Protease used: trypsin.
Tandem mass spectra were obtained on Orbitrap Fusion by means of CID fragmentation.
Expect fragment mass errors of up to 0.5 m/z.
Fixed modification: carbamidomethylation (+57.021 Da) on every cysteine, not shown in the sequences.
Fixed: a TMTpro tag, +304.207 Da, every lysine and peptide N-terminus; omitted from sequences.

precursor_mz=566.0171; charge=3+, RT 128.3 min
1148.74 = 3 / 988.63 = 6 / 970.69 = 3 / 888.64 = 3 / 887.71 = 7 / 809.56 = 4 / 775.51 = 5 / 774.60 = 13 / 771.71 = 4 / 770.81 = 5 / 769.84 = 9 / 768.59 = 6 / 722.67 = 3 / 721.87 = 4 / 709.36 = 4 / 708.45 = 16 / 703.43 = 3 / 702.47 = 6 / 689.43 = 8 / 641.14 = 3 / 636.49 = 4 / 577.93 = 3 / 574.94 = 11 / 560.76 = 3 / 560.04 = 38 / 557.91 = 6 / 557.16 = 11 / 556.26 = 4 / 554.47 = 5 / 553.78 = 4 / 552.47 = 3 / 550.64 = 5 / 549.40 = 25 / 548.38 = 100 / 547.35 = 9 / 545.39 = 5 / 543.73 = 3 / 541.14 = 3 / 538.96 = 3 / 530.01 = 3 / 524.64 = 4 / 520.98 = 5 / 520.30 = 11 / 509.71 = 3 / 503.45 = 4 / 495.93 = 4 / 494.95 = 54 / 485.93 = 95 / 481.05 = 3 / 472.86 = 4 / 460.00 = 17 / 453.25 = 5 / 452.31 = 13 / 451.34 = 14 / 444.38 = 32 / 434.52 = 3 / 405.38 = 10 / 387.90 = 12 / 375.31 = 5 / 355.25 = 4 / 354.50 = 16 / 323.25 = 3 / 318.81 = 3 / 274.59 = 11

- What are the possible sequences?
  ILTAALTCPK
Match confidence: 0.99

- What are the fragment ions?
  451.34 → y1
548.38 → y2
274.59 → y2++
708.45 → y3
809.56 → y4
405.38 → y4++
774.60 → b5
387.90 → b5++
887.71 → b6
444.38 → b6++
988.63 → b7
494.95 → b7++
1148.74 → b8
970.69 → b7-H2O
485.93 → b7-H2O++
503.45 → a2
560.04 → precursor-H2O+++
549.40 → y2 iso1
709.36 → y3 iso1
775.51 → b5 iso1
888.64 → b6 iso1

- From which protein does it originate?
  DENN domain-containing protein 4C (DENND4C, Q5VZ89), residues 1079 to 1088.

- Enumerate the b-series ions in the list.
  b5, b6, b7 and b8.

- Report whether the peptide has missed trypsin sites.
  None present.

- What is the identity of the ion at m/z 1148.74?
  At m/z 1148.74: b8, corresponding to the first 8 residues (ILTAALTC), charge 1+.